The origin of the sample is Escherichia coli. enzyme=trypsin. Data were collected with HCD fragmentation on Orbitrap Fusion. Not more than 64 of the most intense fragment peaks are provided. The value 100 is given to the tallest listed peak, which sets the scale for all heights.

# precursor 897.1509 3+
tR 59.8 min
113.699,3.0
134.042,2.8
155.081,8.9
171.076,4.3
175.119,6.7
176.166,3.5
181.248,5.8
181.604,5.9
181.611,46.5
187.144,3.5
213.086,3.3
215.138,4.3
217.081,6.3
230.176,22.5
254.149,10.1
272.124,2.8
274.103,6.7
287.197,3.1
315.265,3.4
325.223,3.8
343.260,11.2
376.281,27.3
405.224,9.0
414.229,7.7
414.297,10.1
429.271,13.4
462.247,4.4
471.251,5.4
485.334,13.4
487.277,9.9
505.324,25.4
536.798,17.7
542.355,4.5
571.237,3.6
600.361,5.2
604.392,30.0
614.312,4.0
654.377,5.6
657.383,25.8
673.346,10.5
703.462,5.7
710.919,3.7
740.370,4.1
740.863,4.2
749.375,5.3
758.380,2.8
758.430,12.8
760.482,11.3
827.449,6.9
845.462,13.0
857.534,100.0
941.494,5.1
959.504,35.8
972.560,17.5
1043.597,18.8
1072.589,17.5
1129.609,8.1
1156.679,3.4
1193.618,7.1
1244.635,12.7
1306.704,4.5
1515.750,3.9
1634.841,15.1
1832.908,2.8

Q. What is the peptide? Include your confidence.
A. [TMT6plex]-IAAGDTSNLGDTSTLADPGVVEK[TMT6plex]
P(correct): 99%

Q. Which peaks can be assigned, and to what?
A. internal-PG at 155.081; internal-TL-CO at 187.144; internal-DP at 213.086; internal-TL at 215.138; internal-DT at 217.081; internal-PGV at 254.149; internal-GDT at 274.103; a1 at 315.265; b1 at 343.260; y1 at 376.281; b2 at 414.297; y6 2+ at 429.271; b3 at 485.334; y2 at 505.324; b4 at 542.355; y3 at 604.392; b5 at 657.383; y4 at 703.462; b6 at 758.430; y5 at 760.482; b7-H2O at 827.449; b7 at 845.462; y6 at 857.534; b8-H2O at 941.494; b8 at 959.504; y7 at 972.560; y8 at 1043.597; b9 at 1072.589; b10 at 1129.609; y9 at 1156.679; b11 at 1244.635; b14-H2O at 1515.750; b17 at 1832.908

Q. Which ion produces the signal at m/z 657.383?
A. m/z 657.383 = b5; the first 5 residues (IAAGD), charge 1+.

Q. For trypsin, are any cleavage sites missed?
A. No.